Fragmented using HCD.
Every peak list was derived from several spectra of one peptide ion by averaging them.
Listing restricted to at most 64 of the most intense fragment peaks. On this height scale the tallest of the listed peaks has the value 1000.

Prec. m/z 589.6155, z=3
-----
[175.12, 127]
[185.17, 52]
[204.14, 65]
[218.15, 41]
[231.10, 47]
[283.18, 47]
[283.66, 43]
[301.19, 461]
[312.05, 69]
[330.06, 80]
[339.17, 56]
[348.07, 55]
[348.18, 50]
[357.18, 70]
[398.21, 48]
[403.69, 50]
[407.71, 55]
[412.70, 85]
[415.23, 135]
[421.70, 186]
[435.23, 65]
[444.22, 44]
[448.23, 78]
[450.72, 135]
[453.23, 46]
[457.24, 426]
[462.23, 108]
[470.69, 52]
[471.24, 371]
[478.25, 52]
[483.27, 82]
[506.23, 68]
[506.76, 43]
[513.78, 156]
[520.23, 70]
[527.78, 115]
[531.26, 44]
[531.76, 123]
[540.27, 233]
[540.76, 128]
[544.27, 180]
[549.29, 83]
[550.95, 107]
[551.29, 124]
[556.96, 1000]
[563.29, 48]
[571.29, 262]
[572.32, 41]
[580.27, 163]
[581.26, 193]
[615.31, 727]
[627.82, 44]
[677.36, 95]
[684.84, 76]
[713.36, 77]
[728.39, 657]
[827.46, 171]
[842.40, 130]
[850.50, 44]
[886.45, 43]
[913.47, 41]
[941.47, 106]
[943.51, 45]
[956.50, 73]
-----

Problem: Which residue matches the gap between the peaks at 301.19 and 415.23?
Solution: The gap is 114.04, which matches asparagine (N), residue mass 114.04.

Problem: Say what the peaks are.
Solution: 204.14 y2, 301.19 y3, 415.23 y4, 544.27 y5, 615.31 y6, 728.39 y7, 827.46 y8, 956.50 y9, 470.69 b7 2+, 520.23 b8 2+, 283.18 y3-H2O, 398.21 y4-NH3, 483.27 b4-H3PO4, 713.36 b6-H3PO4, 357.18 b6-H3PO4 2+, 842.40 b7-H3PO4, 421.70 b7-H3PO4 2+, 941.47 b8-H3PO4, 471.24 b8-H3PO4 2+, 527.78 b9-H3PO4 2+, 563.29 b10-H3PO4 2+, 627.82 b11-H3PO4 2+, 684.84 b12-H3PO4 2+, 556.96 precursor-H3PO4 3+, 231.10 internal-TE

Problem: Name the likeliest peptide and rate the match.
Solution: S[+79.9663]REKTEEVIAENPGK (confidence 0.90) / SREKT[+79.9663]EEVIAENPGK (confidence 0.10)
These differ only in where the modification sits.